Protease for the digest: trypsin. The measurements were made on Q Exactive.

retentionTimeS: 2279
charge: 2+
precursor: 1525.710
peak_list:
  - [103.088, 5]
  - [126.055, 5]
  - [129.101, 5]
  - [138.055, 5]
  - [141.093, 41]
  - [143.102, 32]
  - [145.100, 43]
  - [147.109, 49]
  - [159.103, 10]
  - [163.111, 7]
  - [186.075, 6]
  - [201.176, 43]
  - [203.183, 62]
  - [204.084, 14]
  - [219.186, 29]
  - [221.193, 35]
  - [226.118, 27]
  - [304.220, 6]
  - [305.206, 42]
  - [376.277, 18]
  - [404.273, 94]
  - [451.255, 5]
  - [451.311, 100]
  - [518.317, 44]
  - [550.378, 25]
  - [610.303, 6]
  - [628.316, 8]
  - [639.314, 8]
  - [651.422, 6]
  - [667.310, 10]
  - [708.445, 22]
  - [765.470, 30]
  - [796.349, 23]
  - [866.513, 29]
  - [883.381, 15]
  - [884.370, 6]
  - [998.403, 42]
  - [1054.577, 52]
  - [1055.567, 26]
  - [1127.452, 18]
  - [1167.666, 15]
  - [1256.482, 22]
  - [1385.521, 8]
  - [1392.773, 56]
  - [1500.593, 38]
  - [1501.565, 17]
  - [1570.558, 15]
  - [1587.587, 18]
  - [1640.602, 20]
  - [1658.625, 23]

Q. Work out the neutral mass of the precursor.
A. That works out to 3049.405 Da: (m/z − 1.00728) × 2.

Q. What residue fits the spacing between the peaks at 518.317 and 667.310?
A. The residue mass of cysteine (C) with methylthio (MMTS) blocking is 148.997, which matches the gap of 148.993.

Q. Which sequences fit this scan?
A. [iTRAQ8plex]-VNC[Methylthio]ESDEEEDSAPQIGMTGGTVK[iTRAQ8plex]
Estimated probability: 99%

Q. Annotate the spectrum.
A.
- 226.118: int(PQ)
- 305.206: cleaved tag
- 376.277: a1
- 404.273: b1
- 451.311: y1
- 518.317: b2
- 550.378: y2
- 639.314: a3
- 651.422: y3
- 667.310: b3
- 708.445: y4
- 765.470: y5
- 796.349: b4
- 866.513: y6
- 883.381: b5
- 998.403: b6
- 1054.577: y8
- 1127.452: b7
- 1167.666: y9
- 1256.482: b8
- 1385.521: b9
- 1392.773: y11
- 1570.558: b11-17
- 1587.587: b11
- 1640.602: b12-18
- 1658.625: b12

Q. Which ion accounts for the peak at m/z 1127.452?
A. m/z 1127.452 is b7: the first 7 residues (VNCESDE), charge 1+.

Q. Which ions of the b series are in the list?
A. b1, b2, b3, b4, b5, b6, b7, b8, b9, b11 and b12.